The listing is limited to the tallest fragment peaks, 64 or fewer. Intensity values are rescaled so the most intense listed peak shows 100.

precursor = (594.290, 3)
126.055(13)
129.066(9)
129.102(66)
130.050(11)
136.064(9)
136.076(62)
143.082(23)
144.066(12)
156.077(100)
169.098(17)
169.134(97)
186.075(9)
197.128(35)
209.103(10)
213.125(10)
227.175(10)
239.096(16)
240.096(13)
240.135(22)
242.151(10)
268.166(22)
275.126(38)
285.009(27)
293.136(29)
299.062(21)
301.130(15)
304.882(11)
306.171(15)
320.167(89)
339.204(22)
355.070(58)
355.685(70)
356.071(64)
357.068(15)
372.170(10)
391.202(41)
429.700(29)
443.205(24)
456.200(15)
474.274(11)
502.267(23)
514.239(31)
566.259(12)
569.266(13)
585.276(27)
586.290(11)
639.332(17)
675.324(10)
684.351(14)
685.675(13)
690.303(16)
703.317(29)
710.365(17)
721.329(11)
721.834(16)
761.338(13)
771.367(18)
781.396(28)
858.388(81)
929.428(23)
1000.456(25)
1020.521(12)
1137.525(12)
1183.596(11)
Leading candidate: AAPVAAYHAAPAAYYHH, 99%
Elemental formula: C84H113N23O21 | Share of listed intensity explained: 46% | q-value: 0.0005 | From protein: Cuticle protein (HERILL_LOCUS15276, A0A7R8V5Q2) | Taxon: Hermetia illucens | Measured neutral mass: 1779.848 Da | Residues whose order the peaks leave open: A5-Y7, A13-Y14
Peaks accounted for:
136.076	imm Y
143.082	b2
156.077	y1
240.135	b3
242.151	internal VAA
268.166	internal APV
275.126	y2-H2O
293.136	y2
339.204	b4
372.170	internal AYH
391.202	b8^2+
429.700	y7^2+
443.205	internal AAYH
456.200	y3
502.267	internal PVAAY
566.259	internal PAAYY
569.266	y10^2+
690.303	y5
703.317	internal PAAYYH
721.834	y13^2+
761.338	y6
771.367	y14^2+
781.396	b8
858.388	y7
929.428	y8
1000.456	y9
1020.521	b11
1137.525	y10

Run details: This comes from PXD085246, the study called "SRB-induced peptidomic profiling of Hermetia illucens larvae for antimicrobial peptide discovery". The material is from Hermetia illucens. Sample conditions: material: whole larvae; time: fifth-instar larvae, 24 h after challenge; treatment: untreated control; extract: 8 M urea lysate, ultrafiltration filtrate (peptides). These are peptides measured without any protease digest. The mass spectrometer used was Q Exactive HF-X, with HCD as the fragmentation method.